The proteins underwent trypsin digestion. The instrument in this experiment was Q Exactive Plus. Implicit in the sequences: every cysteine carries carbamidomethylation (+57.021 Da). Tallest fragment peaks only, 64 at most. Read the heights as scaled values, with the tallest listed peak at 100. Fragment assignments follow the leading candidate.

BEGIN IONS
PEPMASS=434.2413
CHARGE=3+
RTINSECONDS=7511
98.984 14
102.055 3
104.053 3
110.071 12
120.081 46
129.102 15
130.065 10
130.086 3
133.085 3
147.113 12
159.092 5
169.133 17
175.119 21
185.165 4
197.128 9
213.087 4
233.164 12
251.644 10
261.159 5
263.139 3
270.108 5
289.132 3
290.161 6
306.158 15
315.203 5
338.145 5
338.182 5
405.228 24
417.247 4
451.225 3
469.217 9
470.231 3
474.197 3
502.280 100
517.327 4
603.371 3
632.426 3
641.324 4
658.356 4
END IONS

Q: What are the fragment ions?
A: 104.053 (imm(M)), 120.081 (imm(F)), 169.133 (int. PV-28), 175.119 (y1), 197.128 (int. PV), 213.087 (int. PD), 233.164 (a2), 251.644 (y4(2+)), 261.159 (b2), 270.108 (int. GPD), 289.132 (y2-17), 306.158 (y2), 405.228 (y3), 417.247 (b4), 502.280 (y4)

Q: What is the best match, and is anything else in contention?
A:
* FLVGPDGIPVMR: 99%